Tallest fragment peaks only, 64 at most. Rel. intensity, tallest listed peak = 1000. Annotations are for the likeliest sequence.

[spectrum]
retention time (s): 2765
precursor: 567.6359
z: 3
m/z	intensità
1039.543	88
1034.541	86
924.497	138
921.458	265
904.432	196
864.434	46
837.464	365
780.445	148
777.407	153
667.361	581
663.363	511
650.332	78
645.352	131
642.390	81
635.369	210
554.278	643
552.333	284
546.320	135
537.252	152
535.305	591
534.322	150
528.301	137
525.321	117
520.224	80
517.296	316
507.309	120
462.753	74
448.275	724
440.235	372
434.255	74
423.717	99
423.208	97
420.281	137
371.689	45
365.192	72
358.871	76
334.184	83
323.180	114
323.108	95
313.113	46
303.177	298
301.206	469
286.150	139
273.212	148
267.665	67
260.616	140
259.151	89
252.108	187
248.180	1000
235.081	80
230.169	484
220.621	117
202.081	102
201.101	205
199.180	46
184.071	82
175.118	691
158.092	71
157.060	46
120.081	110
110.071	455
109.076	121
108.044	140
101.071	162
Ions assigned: 175.118 is y1 +R, 303.177 is y2 +Q, 440.235 is y3 +H, 220.621 is y3^2, 554.278 is y4 +N, 667.361 is y5 +I, 334.184 is y5^2, 780.445 is y6 +L, 837.464 is y7 +G, 924.497 is y8 +S, 462.753 is y8^2, 301.206 is b1 +[TMT6plex]-A, 448.275 is b2 +F, 535.305 is b3 +S, 663.363 is b4 +Q, 777.407 is b5 +N, 864.434 is b6 +S, 921.458 is b7 +G, 1034.541 is b8 +L, 158.092 is y1-NH3, 286.150 is y2-NH3, 423.208 is y3-NH3, 537.252 is y4-NH3, 650.332 is y5-NH3, 517.296 is b3-H2O, 645.352 is b4-H2O, 904.432 is b7-NH3, 273.212 is a1, 420.281 is a2, 507.309 is a3, 635.369 is a4, 184.071 is internal-NS-H2O, 202.081 is internal-NS, 252.108 is internal-NH, 365.192 is internal-INH, 101.071 is immonium Q, 110.071 is immonium H, 120.081 is immonium F, 230.169 is cleaved tag
First choice: [TMT6plex]-AFSQNSGLINHQR
Probability: 99%
Mods: a TMT 6/10/11-plex tag on the N-terminus
Elemental formula: C70[13C]4H118N23[15N]O22
Calculated mass: 1699.8957 Da
Error: -5.8 ppm
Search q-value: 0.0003
Stretches of unproven order: none

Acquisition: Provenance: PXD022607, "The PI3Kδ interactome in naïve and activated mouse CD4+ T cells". The sample comes from Mus musculus. Recorded for this sample: material: CD4+ T cell blasts; extract: streptavidin affinity purification; mixed: p110δ-AviTag vs control pull-down, unstimulated vs TCR-stimulated. The proteins were cleaved with trypsin. The fragmentation method was HCD, and the measurements were made on Q Exactive Plus.